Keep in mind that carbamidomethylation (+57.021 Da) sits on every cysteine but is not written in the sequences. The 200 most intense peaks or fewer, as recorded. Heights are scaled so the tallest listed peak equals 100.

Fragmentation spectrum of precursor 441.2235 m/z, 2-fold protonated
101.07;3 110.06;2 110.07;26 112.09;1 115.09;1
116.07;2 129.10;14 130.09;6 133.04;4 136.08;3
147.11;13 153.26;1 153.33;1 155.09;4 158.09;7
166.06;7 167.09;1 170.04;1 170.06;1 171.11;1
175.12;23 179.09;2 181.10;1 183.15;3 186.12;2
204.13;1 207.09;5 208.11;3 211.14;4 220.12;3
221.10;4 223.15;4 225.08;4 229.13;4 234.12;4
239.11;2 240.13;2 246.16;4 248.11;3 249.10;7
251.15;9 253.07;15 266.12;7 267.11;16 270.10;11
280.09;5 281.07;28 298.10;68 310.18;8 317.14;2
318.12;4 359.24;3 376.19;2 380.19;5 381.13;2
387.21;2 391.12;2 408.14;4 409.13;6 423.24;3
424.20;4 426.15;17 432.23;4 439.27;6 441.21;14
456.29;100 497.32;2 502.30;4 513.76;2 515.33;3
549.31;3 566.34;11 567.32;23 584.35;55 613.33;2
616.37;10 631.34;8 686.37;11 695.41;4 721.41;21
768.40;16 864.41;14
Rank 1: CHQPLAR (0.99)
Modifications: only the fixed ones; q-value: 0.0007; Observed mass: 880.432 Da; Order taken from the database: none
Fragment ions: 456.29 y4 | 298.10 b2 | 584.35 y5 | 110.07 imm H | 567.32 y5-17 | 175.12 y1 | 721.41 y6 | 426.15 b3 | 270.10 a2 | 158.09 y1-17 | 266.12 int HQ | 439.27 y4-17 | 409.13 b3-17 | 280.09 b2-18 | 408.14 b3-18 | 133.04 a1 | 229.13 y2-17 | 246.16 y2 | 211.14 int PL | 359.24 y3 | 101.07 imm Q | 183.15 int PL-28 | 112.09 imm R-17

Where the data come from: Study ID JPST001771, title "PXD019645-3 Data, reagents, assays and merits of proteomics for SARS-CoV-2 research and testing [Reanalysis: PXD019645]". The sample: material: cells. Peptides were produced with trypsin as the protease. Source instrument: Orbitrap Fusion Lumos.